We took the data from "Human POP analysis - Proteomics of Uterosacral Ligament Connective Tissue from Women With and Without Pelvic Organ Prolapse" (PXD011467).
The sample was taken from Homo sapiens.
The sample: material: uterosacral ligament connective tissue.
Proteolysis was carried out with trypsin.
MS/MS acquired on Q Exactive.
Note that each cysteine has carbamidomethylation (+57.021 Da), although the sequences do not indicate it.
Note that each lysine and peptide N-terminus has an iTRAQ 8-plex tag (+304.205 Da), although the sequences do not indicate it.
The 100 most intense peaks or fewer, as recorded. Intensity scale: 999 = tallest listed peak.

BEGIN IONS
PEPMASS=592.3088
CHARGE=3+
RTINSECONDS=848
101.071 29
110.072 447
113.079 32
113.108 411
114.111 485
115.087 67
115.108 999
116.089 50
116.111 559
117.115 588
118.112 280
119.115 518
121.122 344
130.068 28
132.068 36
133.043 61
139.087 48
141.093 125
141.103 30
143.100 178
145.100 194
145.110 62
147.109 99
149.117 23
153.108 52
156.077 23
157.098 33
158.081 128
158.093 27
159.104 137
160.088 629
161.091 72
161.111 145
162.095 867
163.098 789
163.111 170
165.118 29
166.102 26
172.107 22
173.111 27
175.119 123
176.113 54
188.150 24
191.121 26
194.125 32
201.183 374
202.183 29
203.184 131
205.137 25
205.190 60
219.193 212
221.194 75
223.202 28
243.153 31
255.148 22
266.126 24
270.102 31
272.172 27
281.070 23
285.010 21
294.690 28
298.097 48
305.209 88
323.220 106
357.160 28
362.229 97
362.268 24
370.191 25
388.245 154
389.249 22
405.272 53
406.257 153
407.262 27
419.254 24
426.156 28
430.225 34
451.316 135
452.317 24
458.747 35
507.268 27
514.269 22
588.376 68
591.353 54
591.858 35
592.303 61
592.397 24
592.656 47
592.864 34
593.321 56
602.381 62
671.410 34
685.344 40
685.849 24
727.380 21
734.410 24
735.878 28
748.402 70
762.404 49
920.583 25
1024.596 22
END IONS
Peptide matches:
#1 TPVCHQCHK (0.75)
Identified fragments: 101.07 [immonium Q]; 110.07 [immonium H]; 113.11 [reporter]; 114.11 [reporter]; 115.11 [reporter]; 116.11 [reporter]; 117.12 [reporter]; 118.11 [reporter]; 119.12 [reporter]; 121.12 [reporter]; 133.04 [immonium C(cam)]; 294.69 [y(2)^2]; 406.26 [b(1)]; 407.26 [b(1) 13C]; 430.23 [y(4)-NH3^2]; 451.32 [y(1)]; 452.32 [y(1) 13C]; 507.27 [y(5)^2]; 514.27 [b(6)^2]; 588.38 [y(2)]; 602.38 [b(3)]; 685.34 [y(8)^2]; 685.85 [y(8)^2 13C]; 748.40 [y(3)]; 762.40 [b(4)]